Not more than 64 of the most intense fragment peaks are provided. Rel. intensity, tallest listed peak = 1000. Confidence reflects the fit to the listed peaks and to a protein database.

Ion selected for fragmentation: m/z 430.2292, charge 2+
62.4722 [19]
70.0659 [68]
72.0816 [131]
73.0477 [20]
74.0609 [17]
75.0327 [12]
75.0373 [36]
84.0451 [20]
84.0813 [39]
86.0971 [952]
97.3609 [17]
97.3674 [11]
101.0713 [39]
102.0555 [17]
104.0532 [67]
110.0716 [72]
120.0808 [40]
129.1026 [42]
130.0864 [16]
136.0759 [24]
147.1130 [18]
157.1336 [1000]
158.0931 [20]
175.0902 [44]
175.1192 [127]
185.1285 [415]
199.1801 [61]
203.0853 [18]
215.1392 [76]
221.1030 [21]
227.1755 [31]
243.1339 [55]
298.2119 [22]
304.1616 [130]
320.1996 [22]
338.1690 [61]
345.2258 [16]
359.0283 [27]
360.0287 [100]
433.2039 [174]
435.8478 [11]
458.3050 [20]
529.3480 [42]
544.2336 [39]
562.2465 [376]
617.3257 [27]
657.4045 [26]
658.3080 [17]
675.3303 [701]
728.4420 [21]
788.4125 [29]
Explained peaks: 175.12 y1 +R, 304.16 y2 +E, 433.20 y3 +E, 562.25 y4 +E, 675.33 y5 +L, 338.17 y5^2+, 788.41 y6 +L, 185.13 b2 +AL, 298.21 b3 +L, 158.09 y1-17, 544.23 y4-18, 658.31 y5-17, 157.13 a2, 199.18 int(LL-28), 215.14 int(LE-28), 227.18 int(LL), 243.13 int(LE), 84.05 immonium E-18, 86.10 immonium L/I, 102.06 immonium E
Proposed peptide: ALLEEER - secure, 99%
Mods: none | Chemical formula: C36H62N10O14 | Theoretical neutral mass: 858.4447 Da | Precursor mass error: -1.0 ppm | Share of listed intensity explained: 80% | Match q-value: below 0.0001 | Neutral mass: 858.444 Da | Residues whose order the peaks leave open: none

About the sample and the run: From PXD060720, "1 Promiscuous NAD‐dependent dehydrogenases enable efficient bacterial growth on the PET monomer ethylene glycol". The sample material stems from Paracoccus denitrificans SD1. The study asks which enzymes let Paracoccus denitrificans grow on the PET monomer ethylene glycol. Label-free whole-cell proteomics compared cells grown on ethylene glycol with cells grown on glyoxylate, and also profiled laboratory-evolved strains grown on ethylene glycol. Recorded for this sample: material: cells. The proteins were cleaved with trypsin. Mass spectrometer Orbitrap Exploris 480, fragmentation HCD.